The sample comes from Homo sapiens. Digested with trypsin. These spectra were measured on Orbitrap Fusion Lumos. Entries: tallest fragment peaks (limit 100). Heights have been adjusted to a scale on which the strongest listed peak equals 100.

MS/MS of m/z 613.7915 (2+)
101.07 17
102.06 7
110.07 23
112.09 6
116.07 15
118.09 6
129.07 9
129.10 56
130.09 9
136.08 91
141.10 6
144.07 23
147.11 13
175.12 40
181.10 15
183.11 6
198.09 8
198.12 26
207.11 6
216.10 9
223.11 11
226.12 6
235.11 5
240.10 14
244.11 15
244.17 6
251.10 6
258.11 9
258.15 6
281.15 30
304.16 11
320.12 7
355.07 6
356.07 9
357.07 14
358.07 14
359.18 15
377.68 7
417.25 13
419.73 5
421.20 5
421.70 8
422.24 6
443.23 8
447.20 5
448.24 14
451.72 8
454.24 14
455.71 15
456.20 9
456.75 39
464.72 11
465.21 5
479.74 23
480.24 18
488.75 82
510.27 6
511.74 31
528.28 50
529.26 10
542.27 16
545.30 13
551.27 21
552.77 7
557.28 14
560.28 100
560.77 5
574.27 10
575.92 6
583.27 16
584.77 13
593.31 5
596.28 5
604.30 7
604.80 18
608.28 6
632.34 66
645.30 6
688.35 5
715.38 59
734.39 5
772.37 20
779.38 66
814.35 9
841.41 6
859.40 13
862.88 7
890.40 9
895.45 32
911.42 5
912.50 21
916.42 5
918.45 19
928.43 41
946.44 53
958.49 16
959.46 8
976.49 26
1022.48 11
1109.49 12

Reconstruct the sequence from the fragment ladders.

Neutral mass 1225.568 Da (precursor m/z 613.7915, 2+).

y ions in order from the C-terminus, measured from water plus a proton (19.018):
y1 118.09: +99.07 = V
y2 281.15: +163.06 = Y
y ion 583.27: +302.12 = a stretch of undetermined residues
From the last y ion to the whole peptide (MH+): 643.31 = a stretch of undetermined residues

The b series is read from the N-terminus and starts from a proton (1.007):
b ion 443.23: +442.22 = a stretch of undetermined residues
b ion 557.28: +114.05 = maybe N, or G + G
b ion 772.37: +215.09 = a gap consistent with N + T, or Q + S
b ion 859.40: +87.03 = S
b ion 946.44: +87.04 = S
b ion 1109.49: +163.05 = Y
Step from the last b ion to MH+ less water: 99.08 = V

Joining the ladders at b 557.28 and y 583.27: 87.03 = S
Joining the ladders at b 772.37 and y 583.27: 128.06 = Q

These steps get as far as (442.22 Da)(114.05 Da)SQSSYV, leaving the gaps open.

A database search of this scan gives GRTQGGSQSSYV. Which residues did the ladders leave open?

442.22 Da is GRTQ, whose residues add up to 442.229.
114.05 Da is GG, whose residues add up to 114.043.
The peptide's calculated mass is 1225.569 Da.

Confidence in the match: confident, 99%
Fragment annotation: 101.07: Imm-Q; 112.09: Imm-R-NH3; 118.09: y1+; 136.08: Imm-Y; 281.15: y2+; 377.68: b8-H2O++; 421.20: b9-H2O++; 443.23: b4+; 464.72: b10-H2O++; 465.21: b10-NH3++; 557.28: b6+; 583.27: y5+; 772.37: b8+; 841.41: b9-H2O+; 859.40: b9+; 928.43: b10-H2O+; 946.44: b10+; 1109.49: b11+